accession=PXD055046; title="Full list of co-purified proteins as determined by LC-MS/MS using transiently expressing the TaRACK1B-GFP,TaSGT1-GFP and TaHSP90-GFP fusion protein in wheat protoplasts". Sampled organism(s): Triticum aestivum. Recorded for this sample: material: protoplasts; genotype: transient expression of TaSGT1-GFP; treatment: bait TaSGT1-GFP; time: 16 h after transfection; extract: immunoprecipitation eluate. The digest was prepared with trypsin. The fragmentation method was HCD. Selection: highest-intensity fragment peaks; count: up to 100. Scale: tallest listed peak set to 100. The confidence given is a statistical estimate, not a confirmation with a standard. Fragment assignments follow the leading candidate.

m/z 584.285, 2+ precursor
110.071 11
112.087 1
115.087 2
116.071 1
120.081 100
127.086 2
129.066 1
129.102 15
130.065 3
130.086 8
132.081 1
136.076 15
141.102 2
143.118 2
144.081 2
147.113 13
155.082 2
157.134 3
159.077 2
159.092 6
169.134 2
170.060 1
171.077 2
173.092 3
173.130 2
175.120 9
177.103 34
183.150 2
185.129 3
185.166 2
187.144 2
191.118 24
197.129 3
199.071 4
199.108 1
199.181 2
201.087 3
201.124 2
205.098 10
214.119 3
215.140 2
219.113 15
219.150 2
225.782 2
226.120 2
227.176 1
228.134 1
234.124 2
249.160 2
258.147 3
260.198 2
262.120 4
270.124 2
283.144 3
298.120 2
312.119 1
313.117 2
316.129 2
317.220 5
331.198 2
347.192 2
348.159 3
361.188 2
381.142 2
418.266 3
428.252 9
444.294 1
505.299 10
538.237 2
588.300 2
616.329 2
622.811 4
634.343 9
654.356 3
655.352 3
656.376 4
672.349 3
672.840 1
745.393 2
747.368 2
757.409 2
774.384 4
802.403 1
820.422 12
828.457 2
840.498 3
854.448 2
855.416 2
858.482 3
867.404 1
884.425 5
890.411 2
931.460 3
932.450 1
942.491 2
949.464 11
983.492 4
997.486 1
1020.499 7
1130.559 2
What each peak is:
120.081 Imm-F
129.102 y1-H2O
130.086 y1-NH3
147.113 y1
159.077 TG internal
159.092 Imm-W
173.092 AE-CO internal
191.118 a2
201.087 AE internal
219.113 b2
260.198 y2
298.120 EW-H2O internal
316.129 EW internal
317.220 y3
348.159 b3
418.266 y4
505.299 y5
616.329 y6-H2O
634.343 y6
820.422 y7
931.460 y8-H2O
949.464 y8
1020.499 y9
Call: FAEWESTGLK
Est. probability: 99%
Could also be: none close
Elemental formula: C54H78N12O17
Share of listed intensity explained: 52%
From protein: FAD-binding FR-type domain-containing protein (CFC21_021708, A0A9R1EA63)
Position in protein: 210-219
Organism: Triticum aestivum
Stretches of unproven order: none
Probable second peptide in the scan: GFGFVNFVHREDAEK, 3+, precursor 584.62. Ions: b2 205.098, b3 262.120, y3 347.192, y6 747.368, y7 884.425, y8 983.492, y9 1130.559